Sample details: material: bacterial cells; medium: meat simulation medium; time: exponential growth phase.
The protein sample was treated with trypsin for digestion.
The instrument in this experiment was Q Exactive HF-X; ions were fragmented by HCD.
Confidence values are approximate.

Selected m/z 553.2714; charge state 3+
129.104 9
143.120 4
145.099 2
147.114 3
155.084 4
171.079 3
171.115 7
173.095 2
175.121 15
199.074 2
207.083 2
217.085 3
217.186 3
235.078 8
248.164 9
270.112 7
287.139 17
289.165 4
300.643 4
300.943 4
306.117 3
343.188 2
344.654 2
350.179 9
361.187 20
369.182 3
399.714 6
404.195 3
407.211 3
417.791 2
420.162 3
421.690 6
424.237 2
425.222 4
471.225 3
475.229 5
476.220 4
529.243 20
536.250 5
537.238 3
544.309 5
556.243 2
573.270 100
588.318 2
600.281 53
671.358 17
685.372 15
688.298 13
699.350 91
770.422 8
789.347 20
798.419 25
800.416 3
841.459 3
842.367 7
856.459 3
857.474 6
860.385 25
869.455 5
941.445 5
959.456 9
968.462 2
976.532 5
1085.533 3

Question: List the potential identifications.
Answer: REGADAVVATDPDADR
Confidence in the match: firm
Not ruled out: -

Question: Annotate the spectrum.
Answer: 143.120 [internal AV-CO], 145.099 [internal AT-CO], 155.084 [internal AT-H2O], 171.115 [internal AV], 173.095 [internal AT], 175.121 [y1], 199.074 [internal TD-H2O], 217.085 [internal TD], 287.139 [y5++], 300.643 [b6++], 344.654 [y6++], 350.179 [b7++], 361.187 [y3], 399.714 [b8++], 421.690 [y8-H2O++], 471.225 [y9-H2O++], 476.220 [y4], 529.243 [b5], 556.243 [y5-NH3], 573.270 [y5], 600.281 [b6], 671.358 [a7], 688.298 [y6], 699.350 [b7], 770.422 [a8], 789.347 [y7], 798.419 [b8], 841.459 [a9], 842.367 [y8-H2O], 860.385 [y8], 869.455 [b9], 941.445 [y9-H2O], 959.456 [y9], 1085.533 [b11]

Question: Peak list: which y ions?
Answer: y1, y3, y4, y5, y6, y7, y8 and y9.

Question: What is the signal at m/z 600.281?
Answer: Assignment for m/z 600.281: b6, i.e. the first 6 residues (REGADA), charge 1+.

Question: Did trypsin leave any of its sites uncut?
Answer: 1 missed, following R1.